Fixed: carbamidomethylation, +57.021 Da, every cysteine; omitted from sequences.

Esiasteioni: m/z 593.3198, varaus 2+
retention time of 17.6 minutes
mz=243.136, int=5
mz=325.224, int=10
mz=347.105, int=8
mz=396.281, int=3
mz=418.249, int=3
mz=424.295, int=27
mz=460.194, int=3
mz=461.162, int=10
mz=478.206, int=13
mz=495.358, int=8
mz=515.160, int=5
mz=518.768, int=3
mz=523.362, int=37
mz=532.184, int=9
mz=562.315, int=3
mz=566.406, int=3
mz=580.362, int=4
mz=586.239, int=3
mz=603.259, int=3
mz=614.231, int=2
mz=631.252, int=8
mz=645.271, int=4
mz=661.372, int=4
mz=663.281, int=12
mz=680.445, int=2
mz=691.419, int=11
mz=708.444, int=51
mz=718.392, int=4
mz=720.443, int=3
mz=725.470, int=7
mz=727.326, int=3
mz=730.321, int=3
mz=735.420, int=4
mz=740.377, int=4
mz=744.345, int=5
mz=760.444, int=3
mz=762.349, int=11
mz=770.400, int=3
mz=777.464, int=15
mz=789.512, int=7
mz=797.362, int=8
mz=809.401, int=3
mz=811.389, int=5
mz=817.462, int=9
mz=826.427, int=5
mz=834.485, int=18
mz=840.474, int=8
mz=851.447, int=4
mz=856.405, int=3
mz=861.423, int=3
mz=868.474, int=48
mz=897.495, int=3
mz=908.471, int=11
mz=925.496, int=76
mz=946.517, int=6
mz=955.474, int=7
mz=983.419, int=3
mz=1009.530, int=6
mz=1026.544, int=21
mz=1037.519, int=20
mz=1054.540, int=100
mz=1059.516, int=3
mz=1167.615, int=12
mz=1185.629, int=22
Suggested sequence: KPVVVANCGEL, very high, 99%
Precursor mass error: +2.3 ppm | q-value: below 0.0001 | Measured neutral mass: 1184.625 Da | Order taken from the database: K1-V3, A6-N7
Ions assigned:
243.136: y2-H2O
325.224: b3
347.105: internal CGE
424.295: b4
460.194: y4-H2O
518.768: b10-H2O^2
523.362: b5
645.271: y6-H2O
663.281: y6
680.445: a7
691.419: b7-NH3
708.444: b7
744.345: y7-H2O
762.349: y7
851.447: b8-NH3
861.423: y8
868.474: b8
908.471: b9-NH3
925.496: b9
1026.544: a10
1037.519: b10-NH3
1054.540: b10
1185.629: p

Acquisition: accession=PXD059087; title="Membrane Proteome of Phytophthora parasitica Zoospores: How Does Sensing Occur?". The sample was sourced from Phytophthora nicotianae. The sample: material: zoospore flagella membrane fraction; time: zoospore stage; medium: V8 liquid medium, then 2% water agar for 7 days, zoospores released in water; extract: membrane-enriched (Mem-PER), SDS-PAGE gel band in-gel tryptic digest. Proteolysis: trypsin. Instrument | timsTOF Pro.